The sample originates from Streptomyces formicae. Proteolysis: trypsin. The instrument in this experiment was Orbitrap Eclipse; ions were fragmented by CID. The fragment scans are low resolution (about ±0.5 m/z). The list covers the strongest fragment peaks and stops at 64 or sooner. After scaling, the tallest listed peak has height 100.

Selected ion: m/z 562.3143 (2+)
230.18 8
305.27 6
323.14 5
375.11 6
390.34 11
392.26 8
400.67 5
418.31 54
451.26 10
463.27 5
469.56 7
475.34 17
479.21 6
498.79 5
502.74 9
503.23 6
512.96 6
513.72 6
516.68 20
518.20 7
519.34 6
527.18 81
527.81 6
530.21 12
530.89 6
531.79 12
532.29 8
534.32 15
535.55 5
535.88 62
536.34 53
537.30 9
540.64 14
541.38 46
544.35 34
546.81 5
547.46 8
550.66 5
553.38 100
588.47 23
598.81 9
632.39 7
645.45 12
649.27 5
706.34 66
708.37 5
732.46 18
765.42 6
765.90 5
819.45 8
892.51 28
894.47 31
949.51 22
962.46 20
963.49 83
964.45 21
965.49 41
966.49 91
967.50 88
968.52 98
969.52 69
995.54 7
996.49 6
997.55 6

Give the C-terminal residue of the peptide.
Residue: arginine (R).

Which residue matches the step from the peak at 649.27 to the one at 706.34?
The gap is 57.07, which matches glycine (G), residue mass 57.02.

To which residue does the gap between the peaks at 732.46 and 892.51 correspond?
The gap is 160.05, which matches cysteine (C) with carbamidomethylation, residue mass 160.03.

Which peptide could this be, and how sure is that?
  (tmtpro)-LGLGSC(cam)GR: 99%

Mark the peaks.
y3-NH3 375.11, a1 390.34, y3 392.26, b1 418.31, b2 475.34, y4 479.21, y5-H2O 518.20, y5 536.34, y5 iso1 537.30, p-H2O++ 553.38, b3 588.47, y6-NH3 632.39, b4 645.45, y6 649.27, y7 706.34, b5 732.46, b6 892.51, b7 949.51